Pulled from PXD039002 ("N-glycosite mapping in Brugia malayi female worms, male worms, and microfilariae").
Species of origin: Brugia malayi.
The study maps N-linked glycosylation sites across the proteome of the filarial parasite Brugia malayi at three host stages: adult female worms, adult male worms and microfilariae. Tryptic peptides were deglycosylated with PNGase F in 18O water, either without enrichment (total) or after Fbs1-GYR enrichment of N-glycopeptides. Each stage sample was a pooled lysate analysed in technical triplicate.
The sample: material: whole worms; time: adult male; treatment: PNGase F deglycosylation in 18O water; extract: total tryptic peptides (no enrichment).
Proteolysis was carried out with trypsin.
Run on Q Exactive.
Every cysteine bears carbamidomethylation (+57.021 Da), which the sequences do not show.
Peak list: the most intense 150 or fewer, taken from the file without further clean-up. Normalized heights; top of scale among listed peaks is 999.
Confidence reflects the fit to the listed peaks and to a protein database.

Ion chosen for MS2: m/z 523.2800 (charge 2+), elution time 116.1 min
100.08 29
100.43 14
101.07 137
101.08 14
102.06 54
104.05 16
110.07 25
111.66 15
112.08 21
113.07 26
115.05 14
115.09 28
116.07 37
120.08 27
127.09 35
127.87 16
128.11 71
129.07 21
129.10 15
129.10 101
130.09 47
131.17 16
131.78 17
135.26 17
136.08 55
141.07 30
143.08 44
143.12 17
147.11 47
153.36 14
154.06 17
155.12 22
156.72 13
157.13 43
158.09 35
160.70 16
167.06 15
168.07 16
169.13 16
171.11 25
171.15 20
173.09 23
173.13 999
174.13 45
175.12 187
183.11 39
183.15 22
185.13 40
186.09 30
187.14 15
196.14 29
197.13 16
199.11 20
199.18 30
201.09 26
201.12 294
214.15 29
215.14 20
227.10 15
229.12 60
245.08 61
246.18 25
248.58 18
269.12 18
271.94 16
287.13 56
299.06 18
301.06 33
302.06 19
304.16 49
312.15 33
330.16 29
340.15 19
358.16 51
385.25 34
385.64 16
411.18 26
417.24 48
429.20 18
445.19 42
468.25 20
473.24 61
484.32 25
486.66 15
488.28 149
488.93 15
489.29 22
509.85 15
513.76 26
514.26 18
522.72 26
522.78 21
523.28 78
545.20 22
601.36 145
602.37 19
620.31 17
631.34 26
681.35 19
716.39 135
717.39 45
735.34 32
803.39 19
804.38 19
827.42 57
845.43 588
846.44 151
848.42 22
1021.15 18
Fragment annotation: 173.13: a2, 845.43: y7, 201.12: b2, 175.12: y1, 846.44: y7 iso1, 488.28: y4, 601.36: y5, 716.39: y6, 523.28: precursor^2, 245.08: internal-ED, 229.12: internal-VE, 827.42: y7-18, 287.13: y2-17, 102.06: E immonium, 358.16: internal-EDI, 304.16: y2, 417.24: y3, 717.39: y6 iso1, 174.13: a2 iso1, 157.13: internal-IA-28, 445.19: b4, 185.13: internal-IA, 183.11: b2-18, 158.09: y1-17, 312.15: b3-18, 330.16: b3, 489.29: y4 iso1, 602.37: y5 iso1, 340.15: internal-EDI-18, 429.20: internal-EDIA
Top hit: TVEDIAIER (very high, 99%)
PTMs: none; Calculated monoisotopic mass: 1044.5451 Da; Precursor mass error: +0.3 ppm; Bond coverage: 7 of 8; Source protein: Sodium/potassium-transporting ATPase subunit alpha (bma-eat-6, A0A0K0J331); Residues: 629-637; Species: Brugia malayi; Neutral mass: 1044.545 Da